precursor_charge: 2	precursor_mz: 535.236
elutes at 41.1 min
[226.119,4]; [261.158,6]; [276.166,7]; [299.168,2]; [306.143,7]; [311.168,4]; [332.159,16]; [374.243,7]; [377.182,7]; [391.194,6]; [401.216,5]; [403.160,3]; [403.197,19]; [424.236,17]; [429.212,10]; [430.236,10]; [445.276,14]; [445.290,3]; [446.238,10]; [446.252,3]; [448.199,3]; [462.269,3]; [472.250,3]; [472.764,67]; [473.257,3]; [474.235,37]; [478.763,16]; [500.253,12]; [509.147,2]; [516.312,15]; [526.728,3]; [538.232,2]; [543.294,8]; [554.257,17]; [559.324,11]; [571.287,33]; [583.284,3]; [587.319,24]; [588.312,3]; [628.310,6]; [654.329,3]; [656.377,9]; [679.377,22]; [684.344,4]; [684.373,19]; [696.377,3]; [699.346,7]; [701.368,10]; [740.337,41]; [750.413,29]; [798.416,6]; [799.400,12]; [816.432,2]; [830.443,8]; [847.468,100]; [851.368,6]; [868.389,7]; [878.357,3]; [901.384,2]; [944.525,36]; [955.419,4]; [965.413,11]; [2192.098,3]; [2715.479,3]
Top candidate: NSQWYDTR (90%)
PTMs: none
Matched intensity: 12%
Backbone bonds with an ion: 6 of 7
From protein: Probable mitochondrial chaperone bcs1 (SPAC644.07, Q9P6Q3)
Position in protein: 230-237
Organism: Schizosaccharomyces pombe
Neutral mass: 1068.457 Da
What each peak is: {"y_2+": 276.166, "y_3+": 391.194, "precursor-NH3++": 526.728, "y_4+": 554.257, "y_5+": 740.337, "y_6-NH3+": 851.368, "y_6+": 868.389, "y_7+": 955.419}

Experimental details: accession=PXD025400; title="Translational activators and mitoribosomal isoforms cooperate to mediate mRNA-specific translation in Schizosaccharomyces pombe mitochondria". The sample originates from Schizosaccharomyces pombe 927. Conditions of this sample: material: mitochondria; extract: anti-cMyc immunoprecipitate. The protein sample was treated with trypsin for digestion. For these measurements the instrument was timsTOF Pro.